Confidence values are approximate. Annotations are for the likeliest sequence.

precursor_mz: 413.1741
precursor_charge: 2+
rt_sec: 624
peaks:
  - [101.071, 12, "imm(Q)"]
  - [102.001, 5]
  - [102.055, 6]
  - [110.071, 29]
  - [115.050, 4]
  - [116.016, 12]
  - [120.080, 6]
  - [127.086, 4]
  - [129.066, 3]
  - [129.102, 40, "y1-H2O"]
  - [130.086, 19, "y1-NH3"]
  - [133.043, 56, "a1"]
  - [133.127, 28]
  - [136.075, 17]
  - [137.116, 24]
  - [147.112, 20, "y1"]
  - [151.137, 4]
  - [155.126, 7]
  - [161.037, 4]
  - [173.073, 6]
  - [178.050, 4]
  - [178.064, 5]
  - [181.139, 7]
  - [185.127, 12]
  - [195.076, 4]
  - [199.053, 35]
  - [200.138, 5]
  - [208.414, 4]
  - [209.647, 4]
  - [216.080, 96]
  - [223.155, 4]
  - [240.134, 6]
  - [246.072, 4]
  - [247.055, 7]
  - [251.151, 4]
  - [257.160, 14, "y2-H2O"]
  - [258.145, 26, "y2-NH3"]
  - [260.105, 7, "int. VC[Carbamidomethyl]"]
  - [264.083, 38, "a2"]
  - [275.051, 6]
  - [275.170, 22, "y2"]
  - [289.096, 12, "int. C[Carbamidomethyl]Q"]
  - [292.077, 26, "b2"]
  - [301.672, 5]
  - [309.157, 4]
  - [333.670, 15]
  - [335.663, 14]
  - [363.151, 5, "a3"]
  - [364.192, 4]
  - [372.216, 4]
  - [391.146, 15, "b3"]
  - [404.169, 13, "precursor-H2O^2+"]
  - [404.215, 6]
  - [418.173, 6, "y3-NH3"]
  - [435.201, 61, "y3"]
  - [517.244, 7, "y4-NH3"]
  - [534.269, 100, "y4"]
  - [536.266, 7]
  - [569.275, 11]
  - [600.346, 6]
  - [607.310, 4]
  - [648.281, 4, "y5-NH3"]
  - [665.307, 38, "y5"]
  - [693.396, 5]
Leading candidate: C[Carbamidomethyl]MVC[Carbamidomethyl]QK
Assignment confidence: very strong, 99%
Other candidates: none found
Modifications: carbamidomethylation on C1 and carbamidomethylation on C4 | Elemental formula: C31H56N10O10S3 | Calculated monoisotopic mass: 824.3343 Da | Precursor error: -0.8 ppm | Bond coverage: 5 of 5 | Protein: Ubiquitin thioesterase OTU1 (YOD1, Q5VVQ6) | Location: 320-325 | Taxon: Homo sapiens | Measured neutral mass: 824.334 Da

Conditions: The specimen is from Homo sapiens. Conditions of this sample: extract: whole proteome; method: triplex SILAC (light/medium/heavy), basic reversed-phase fractionation, Q Exactive; silac mix: light lenalidomide 1 uM, medium lenalidomide 10 uM, heavy DMSO; fraction: 09. Proteolysis was carried out with trypsin. How were the ions fragmented? By HCD.